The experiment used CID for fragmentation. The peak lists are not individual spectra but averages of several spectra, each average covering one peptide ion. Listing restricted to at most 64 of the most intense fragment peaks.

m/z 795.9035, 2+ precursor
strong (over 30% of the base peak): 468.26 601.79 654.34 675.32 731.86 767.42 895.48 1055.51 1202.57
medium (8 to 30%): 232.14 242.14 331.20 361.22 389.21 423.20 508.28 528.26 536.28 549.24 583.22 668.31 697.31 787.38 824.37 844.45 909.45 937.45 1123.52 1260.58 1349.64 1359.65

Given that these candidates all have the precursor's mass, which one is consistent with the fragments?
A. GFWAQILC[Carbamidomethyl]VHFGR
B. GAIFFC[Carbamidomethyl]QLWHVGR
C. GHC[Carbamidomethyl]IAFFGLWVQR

B, sequence GAIFFC[Carbamidomethyl]QLWHVGR. Matched b and y fragment ions: 3 for A, 21 for B and 1 for C.

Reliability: very strong, 99%
Assigned peaks: y2 = 232.14, b3 = 242.14, y3 = 331.20, a4 = 361.22, b4 = 389.21, y4 = 468.26, a5 = 508.28, y8^2 = 528.26, b5 = 536.28, internal FC[Carbamidomethyl]QL = 549.24, internal FFC[Carbamidomethyl]Q = 583.22, y9^2 = 601.79, y5 = 654.34, y10^2 = 675.32, y11^2 = 731.86, y6 = 767.42, precursor-NH3^2 = 787.38, b7 = 824.37, y7 = 895.48, a8 = 909.45, b8 = 937.45, y8 = 1055.51, b9 = 1123.52, y9 = 1202.57, b10 = 1260.58, y10 = 1349.64, b11 = 1359.65